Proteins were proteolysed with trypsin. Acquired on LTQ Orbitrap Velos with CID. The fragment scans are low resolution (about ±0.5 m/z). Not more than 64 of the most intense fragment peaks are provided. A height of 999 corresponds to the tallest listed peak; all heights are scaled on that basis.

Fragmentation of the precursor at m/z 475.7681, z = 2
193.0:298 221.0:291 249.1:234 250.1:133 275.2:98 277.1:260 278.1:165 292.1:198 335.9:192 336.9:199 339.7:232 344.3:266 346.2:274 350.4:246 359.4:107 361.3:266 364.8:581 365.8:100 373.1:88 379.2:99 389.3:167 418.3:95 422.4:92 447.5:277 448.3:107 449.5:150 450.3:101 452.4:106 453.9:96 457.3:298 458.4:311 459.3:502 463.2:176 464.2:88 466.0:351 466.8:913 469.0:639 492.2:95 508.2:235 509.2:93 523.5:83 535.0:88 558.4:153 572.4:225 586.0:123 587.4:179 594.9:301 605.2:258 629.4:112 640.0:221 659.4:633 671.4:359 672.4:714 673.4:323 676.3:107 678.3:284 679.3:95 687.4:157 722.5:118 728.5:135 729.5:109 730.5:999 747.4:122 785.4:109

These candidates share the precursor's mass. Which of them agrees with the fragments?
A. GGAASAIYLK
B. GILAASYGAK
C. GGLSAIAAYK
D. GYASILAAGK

Best fit: D
Totals of matched b and y ions: 3 for A, 3 for B, 3 for C and 15 for D.

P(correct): 0.99
Peak annotations:
* 730.5 = y8
* 466.8 = p-H2O²⁺
* 659.4 = y7
* 459.3 = y5
* 193.0 = a2
* 221.0 = b2
* 346.2 = y4
* 572.4 = y6
* 292.1 = b3
* 747.4 = b8
* 676.3 = b7
* 379.2 = b4
* 275.2 = y3
* 492.2 = b5